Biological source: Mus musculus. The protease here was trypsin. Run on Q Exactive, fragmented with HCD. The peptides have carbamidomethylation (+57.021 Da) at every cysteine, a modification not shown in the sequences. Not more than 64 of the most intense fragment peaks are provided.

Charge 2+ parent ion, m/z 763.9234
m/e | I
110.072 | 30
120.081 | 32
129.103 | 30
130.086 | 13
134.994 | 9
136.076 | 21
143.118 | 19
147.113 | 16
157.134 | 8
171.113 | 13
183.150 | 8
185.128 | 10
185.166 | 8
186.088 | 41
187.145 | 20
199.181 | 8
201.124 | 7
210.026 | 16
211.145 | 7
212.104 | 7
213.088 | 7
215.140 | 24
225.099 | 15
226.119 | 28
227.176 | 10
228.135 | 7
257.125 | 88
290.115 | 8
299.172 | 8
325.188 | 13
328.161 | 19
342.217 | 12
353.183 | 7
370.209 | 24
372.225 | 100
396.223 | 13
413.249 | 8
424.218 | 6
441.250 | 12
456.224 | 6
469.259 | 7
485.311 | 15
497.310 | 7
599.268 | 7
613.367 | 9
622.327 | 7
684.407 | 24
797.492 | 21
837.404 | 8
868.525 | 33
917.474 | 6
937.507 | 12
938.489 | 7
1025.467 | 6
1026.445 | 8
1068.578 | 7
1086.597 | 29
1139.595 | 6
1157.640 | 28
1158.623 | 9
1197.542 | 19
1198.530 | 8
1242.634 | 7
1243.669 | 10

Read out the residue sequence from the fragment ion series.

The 2+ precursor ion, m/z 763.9234, has neutral mass 1525.832 Da.

Series: y; read from: C-terminus; start: water plus a proton (19.018):
y1 147.113: +128.095 = K
y3 372.225: +225.112 = a gap consistent with P + Q
y4 485.311: +113.086 = L/I
y5 613.367: +128.056 = Q
y6 684.407: +71.040 = A
y7 797.492: +113.085 = L/I
y8 868.525: +71.033 = A
y 1086.597: +218.072 = a gap consistent with A + M(+15.99), or M + S
y 1157.640: +71.043 = A
Interval from the last y ion to the full peptide (MH+): 369.20 = an open gap

Reading from the N-terminal end, the b series starts at a proton (1.007):
b2 186.088: +185.081 = a gap consistent with A + N, or G + Q
b3 257.125: +71.037 = A
b4 370.209: +113.084 = L/I
b5 441.250: +71.041 = A

These singly charged ions give only part of the sequence: {185.081}ALA{218.072}ALAQL{225.112}K. L stands for leucine or isoleucine, which have the same mass.

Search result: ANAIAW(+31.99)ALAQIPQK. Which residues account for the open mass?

Gap 185.081 -> AN (185.080)
Gap 218.072 -> W(+31.99) (218.069)
Gap 225.112 -> PQ (225.111)
Whole peptide: calculated 1525.825 Da, measured 1525.832.

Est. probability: 90%
Labelled peaks: y1-18 at 129.103, y1-17 at 130.086, y1 at 147.113, int(AI-28) at 157.134, int(IP-28) at 183.150, int(AI) at 185.128, b2 at 186.088, int(IP) at 211.145, int(PQ) at 226.119, b3 at 257.125, int(AW(+31.99)) at 290.115, int(NAI) at 299.172, a4 at 342.217, b4-17 at 353.183, b4 at 370.209, y3 at 372.225, a5 at 413.249, b5-17 at 424.218, b5 at 441.250, y4 at 485.311, y5 at 613.367, y6 at 684.407, y7 at 797.492, y8 at 868.525, y9 at 1086.597, y10 at 1157.640